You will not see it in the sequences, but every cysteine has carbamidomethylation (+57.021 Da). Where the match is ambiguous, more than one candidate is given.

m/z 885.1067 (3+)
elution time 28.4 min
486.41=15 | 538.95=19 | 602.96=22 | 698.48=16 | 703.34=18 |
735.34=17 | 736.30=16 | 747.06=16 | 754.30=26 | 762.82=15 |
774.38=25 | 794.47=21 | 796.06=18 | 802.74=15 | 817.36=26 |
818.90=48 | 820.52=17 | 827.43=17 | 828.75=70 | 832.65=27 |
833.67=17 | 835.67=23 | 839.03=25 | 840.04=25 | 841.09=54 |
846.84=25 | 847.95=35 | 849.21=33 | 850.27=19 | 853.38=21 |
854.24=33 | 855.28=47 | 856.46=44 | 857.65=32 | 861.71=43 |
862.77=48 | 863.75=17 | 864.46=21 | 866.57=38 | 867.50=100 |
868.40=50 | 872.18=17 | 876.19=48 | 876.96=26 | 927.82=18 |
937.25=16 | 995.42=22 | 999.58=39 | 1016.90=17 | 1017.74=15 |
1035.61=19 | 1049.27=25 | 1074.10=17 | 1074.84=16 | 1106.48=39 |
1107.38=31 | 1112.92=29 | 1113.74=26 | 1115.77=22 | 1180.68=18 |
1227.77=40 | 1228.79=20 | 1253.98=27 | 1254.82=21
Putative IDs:
- KATLFEDGAATVGHYTAMQNSKNAK, 60%
Neutral mass: 2652.298 Da
Fragment assignments:
486.41=15 = none | 538.95=19 = none | 602.96=22 = b12++ | 698.48=16 = y20+++ | 703.34=18 = none |
735.34=17 = none | 736.30=16 = none | 747.06=16 = none | 754.30=26 = none | 762.82=15 = none |
774.38=25 = none | 794.47=21 = none | 796.06=18 = none | 802.74=15 = none | 817.36=26 = none |
818.90=48 = y23+++ | 820.52=17 = none | 827.43=17 = none | 828.75=70 = none | 832.65=27 = none |
833.67=17 = none | 835.67=23 = none | 839.03=25 = none | 840.04=25 = none | 841.09=54 = none |
846.84=25 = none | 847.95=35 = none | 849.21=33 = none | 850.27=19 = none | 853.38=21 = none |
854.24=33 = none | 855.28=47 = none | 856.46=44 = none | 857.65=32 = none | 861.71=43 = none |
862.77=48 = none | 863.75=17 = none | 864.46=21 = none | 866.57=38 = none | 867.50=100 = b17++ |
868.40=50 = none | 872.18=17 = none | 876.19=48 = none | 876.96=26 = none | 927.82=18 = none |
937.25=16 = none | 995.42=22 = none | 999.58=39 = none | 1016.90=17 = none | 1017.74=15 = none |
1035.61=19 = none | 1049.27=25 = none | 1074.10=17 = none | 1074.84=16 = none | 1106.48=39 = none |
1107.38=31 = none | 1112.92=29 = none | 1113.74=26 = none | 1115.77=22 = none | 1180.68=18 = none |
1227.77=40 = y23++ | 1228.79=20 = none | 1253.98=27 = none | 1254.82=21 = none

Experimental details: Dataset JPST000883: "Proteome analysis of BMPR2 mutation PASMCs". Derived from Mus musculus. The digesting enzyme was trypsin. MS instrument: Orbitrap Fusion ETD. Fragments were measured at unit resolution, so match them within 0.5 m/z.